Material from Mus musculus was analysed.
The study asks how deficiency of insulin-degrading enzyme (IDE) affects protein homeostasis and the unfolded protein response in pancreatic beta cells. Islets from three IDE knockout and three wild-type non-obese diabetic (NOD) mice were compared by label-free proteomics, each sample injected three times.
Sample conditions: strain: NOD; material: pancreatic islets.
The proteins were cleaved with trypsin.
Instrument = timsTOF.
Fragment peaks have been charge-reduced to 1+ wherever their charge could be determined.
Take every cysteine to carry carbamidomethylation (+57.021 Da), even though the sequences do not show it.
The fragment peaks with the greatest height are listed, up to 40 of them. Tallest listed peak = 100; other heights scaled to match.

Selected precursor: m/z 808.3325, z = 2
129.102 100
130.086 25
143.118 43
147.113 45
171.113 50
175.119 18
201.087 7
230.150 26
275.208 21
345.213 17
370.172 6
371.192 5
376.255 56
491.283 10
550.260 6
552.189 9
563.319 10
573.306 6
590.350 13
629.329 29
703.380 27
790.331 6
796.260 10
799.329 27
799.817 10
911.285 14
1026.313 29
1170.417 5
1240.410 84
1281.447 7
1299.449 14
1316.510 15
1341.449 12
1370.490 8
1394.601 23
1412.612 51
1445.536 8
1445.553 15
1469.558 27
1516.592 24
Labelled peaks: [(147.113, "y1"), (275.208, "y2"), (376.255, "y3"), (491.283, "y4"), (590.350, "y5"), (1316.510, "y11"), (1445.553, "y12"), (1516.592, "y13"), (171.113, "b2"), (552.189, "b5"), (796.260, "b7"), (911.285, "b8"), (1026.313, "b9"), (1240.410, "b11"), (1341.449, "b12"), (1469.558, "b13"), (129.102, "y1-H2O"), (130.086, "y1-NH3"), (143.118, "a2"), (799.329, "p-H2O^2"), (799.817, "p-NH3^2"), (201.087, "AE internal"), (230.150, "TK internal")]
Best hit: VAEDDEDDDVDTKK with a sodium ion in place of a proton (+21.982 Da); the site is not settled
Conf.: 90%